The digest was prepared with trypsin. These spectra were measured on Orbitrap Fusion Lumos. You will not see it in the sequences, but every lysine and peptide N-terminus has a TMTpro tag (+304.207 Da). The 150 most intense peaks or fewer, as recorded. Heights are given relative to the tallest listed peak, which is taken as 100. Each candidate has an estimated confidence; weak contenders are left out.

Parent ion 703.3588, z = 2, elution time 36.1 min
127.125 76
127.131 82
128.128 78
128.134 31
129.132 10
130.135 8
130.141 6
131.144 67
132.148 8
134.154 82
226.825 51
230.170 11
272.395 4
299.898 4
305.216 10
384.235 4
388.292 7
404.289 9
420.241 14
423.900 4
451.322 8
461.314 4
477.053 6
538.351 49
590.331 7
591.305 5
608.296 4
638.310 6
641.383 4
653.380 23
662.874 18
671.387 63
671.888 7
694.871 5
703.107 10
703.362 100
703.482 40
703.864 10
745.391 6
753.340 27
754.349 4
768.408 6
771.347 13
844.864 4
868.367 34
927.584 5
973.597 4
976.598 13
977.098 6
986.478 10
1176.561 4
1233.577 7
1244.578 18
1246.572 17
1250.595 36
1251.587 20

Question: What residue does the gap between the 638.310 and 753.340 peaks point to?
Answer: The gap comes to 115.030. The residue that fits is aspartate (D), residue mass 115.027.

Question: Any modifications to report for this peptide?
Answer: Yes, the peptide is modified: deamidation on N5.

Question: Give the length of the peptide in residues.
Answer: 7 residues long.

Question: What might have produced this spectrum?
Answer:
* DSMDN[Deamidated]SK, probability 99%

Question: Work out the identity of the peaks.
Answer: 127.125 is reporter ion, 127.131 is reporter ion, 128.128 is reporter ion, 128.134 is reporter ion, 129.132 is reporter ion, 130.135 is reporter ion, 130.141 is reporter ion, 131.144 is reporter ion, 132.148 is reporter ion, 134.154 is reporter ion, 305.216 is cleaved tag, 420.241 is b1, 451.322 is y1, 538.351 is y2, 638.310 is b3, 653.380 is y3, 703.362 is p²⁺, 703.864 is p²⁺ iso1, 753.340 is b4, 754.349 is b4 iso1, 768.408 is y4, 868.367 is b5, 986.478 is y6